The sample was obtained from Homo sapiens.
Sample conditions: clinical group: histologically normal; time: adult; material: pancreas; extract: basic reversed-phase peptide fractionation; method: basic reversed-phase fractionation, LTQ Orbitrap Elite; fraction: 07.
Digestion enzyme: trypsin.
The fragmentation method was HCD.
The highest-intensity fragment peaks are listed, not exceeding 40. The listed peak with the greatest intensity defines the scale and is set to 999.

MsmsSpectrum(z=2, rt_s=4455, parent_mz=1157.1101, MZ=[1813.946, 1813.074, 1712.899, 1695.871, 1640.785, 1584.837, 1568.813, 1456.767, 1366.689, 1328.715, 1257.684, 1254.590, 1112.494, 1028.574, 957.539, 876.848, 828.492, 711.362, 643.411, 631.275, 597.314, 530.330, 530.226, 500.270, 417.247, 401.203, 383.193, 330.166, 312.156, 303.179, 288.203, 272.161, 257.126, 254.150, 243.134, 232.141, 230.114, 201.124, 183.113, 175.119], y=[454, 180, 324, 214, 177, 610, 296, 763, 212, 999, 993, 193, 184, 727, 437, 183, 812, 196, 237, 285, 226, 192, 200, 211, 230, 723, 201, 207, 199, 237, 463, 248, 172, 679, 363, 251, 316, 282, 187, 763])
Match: ASLEVTQQQATQAEGQLLELR
ID confidence: 99%
Next best: none close
Modified residues: none
Elemental formula: C97H165N29O36
Precursor error: +3.6 ppm
Matched intensity: 82%
Backbone bonds with an ion: 16 of 20
Source protein: E3 ubiquitin-protein ligase TRIM65 (TRIM65, Q6PJ69)
Organism: Homo sapiens
Measured neutral mass: 2312.206 Da
Peak assignments:
m/z 1328.715: y12
m/z 1257.684: y11
m/z 828.492: y7
m/z 175.119: y1
m/z 1456.767: y13
m/z 1028.574: y9
m/z 401.203: b4
m/z 254.150: b3-H2O
m/z 1584.837: y14
m/z 288.203: y2
m/z 1813.946: y16
m/z 957.539: y8
m/z 243.134: internal-LE
m/z 1712.899: y15
m/z 230.114: internal-TQ
m/z 201.124: internal-SL
m/z 272.161: b3
m/z 643.411: y5
m/z 417.247: y3
m/z 1695.871: y15-NH3
m/z 500.270: b5
m/z 330.166: internal-SLE
m/z 383.193: b4-H2O
m/z 312.156: internal-SLE-H2O
m/z 711.362: b7-H2O
m/z 530.330: y4
m/z 183.113: internal-SL-H2O
m/z 257.126: internal-QQ